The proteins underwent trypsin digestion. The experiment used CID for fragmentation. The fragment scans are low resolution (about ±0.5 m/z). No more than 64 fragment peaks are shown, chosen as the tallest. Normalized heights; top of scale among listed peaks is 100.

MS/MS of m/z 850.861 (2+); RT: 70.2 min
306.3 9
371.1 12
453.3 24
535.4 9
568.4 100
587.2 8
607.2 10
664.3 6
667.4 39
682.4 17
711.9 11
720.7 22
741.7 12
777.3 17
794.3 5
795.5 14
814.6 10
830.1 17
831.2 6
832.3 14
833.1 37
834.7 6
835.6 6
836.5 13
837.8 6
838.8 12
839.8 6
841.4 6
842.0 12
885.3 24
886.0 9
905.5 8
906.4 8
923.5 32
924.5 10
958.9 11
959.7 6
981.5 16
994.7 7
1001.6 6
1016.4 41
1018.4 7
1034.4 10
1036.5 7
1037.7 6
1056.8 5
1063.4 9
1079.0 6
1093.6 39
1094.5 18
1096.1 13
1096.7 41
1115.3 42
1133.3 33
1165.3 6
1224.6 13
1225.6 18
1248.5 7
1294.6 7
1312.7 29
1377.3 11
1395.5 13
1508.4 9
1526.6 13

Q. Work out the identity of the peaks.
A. 306.3 is y2, 371.1 is b3-H2O, 453.3 is y3, 568.4 is y4, 587.2 is b5-H2O, 667.4 is y5, 711.9 is y11-H2O^2, 835.6 is y6-H2O, 836.5 is y6-NH3, 842.0 is precursor-H2O^2, 981.5 is y7, 1016.4 is b8-H2O, 1034.4 is b8, 1096.7 is y8, 1133.3 is b9, 1225.6 is y9, 1248.5 is b10, 1294.6 is y10-H2O, 1312.7 is y10, 1395.5 is b11, 1526.6 is b12

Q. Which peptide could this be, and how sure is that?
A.
1. EMQSEDQWVDFMR (confidence 0.99)

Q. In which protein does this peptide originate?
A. Uncharacterized protein (CGI_10014227, K1R699), residues 83 to 95 (not unique: other genes encoding it, 1).

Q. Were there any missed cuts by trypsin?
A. Missed sites: 0.

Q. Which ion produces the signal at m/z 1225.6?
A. m/z 1225.6, ion y9, the last 9 residues (EDQWVDFMR), charge 1+.

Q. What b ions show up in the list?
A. b8, b9, b10, b11 and b12.